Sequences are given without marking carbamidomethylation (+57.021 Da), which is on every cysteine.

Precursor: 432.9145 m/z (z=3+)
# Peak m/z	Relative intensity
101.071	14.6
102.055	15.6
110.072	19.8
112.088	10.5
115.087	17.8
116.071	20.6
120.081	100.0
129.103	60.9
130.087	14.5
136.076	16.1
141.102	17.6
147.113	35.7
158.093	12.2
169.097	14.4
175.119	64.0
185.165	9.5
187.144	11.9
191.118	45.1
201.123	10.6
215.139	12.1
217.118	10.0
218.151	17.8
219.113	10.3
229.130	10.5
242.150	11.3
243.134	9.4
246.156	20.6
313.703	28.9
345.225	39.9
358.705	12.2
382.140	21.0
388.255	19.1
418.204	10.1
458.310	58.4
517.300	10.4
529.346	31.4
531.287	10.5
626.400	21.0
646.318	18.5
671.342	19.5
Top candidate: GKQELDPALVAR - very high, 99%
PTMs: none
Elemental formula: C56H97N17O18
Precursor error: +1.5 ppm
Matched intensity: 40%
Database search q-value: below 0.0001
From protein: Iminosuccinate reductase (bhcD, A1B8Z0)
Species: Paracoccus denitrificans
Precursor neutral mass: 1295.722 Da
Identified fragments:
- 175.119: y1
- 458.310: y4
- 345.225: y3
- 529.346: y5
- 313.703: y6++
- 626.400: y6
- 246.156: y2
- 671.342: b6
- 102.055: immonium E
- 101.071: immonium Q
- 169.097: b2-NH3
- 158.093: y1-NH3
- 112.088: immonium R-NH3
- 229.130: y2-NH3

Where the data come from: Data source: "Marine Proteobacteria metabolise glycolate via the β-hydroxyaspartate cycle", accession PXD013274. Sample from Paracoccus denitrificans PD1222. The protease used was trypsin. These spectra were measured on Q Exactive.